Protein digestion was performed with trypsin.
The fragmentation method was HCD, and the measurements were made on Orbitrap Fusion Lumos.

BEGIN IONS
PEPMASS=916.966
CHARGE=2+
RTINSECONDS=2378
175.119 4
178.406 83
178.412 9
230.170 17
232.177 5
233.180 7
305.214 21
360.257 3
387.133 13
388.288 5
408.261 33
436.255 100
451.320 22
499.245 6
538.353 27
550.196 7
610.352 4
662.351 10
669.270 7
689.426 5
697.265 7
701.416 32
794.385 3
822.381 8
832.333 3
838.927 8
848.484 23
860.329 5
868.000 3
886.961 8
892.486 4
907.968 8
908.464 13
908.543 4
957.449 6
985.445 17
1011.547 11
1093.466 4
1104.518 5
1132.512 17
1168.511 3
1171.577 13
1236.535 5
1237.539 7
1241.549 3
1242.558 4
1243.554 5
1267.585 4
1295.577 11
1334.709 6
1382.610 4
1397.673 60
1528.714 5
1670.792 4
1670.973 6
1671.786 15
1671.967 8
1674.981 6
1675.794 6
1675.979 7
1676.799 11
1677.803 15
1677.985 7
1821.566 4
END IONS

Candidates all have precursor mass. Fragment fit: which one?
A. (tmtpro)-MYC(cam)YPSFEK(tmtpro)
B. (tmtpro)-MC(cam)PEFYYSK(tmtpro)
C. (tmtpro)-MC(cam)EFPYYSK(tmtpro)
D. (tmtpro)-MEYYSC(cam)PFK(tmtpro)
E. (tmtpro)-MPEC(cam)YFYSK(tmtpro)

E, sequence (tmtpro)-MPEC(cam)YFYSK(tmtpro). Matching b and y ions: 4 for A, 10 for B, 8 for C, 4 for D and 14 for E.

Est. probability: 99%
Explained peaks: 305.214 [tag ion] | 387.133 [PEC(cam) internal] | 408.261 [a1] | 436.255 [b1] | 451.320 [y1] | 538.353 [y2] | 550.196 [PEC(cam)Y internal] | 662.351 [b3] | 697.265 [PEC(cam)YF internal] | 701.416 [y3] | 794.385 [a4] | 822.381 [b4] | 848.484 [y4] | 860.329 [PEC(cam)YFY internal] | 957.449 [a5] | 985.445 [b5] | 1011.547 [y5] | 1104.518 [a6] | 1132.512 [b6] | 1171.577 [y6] | 1267.585 [a7] | 1295.577 [b7] | 1382.610 [b8] | 1397.673 [y8]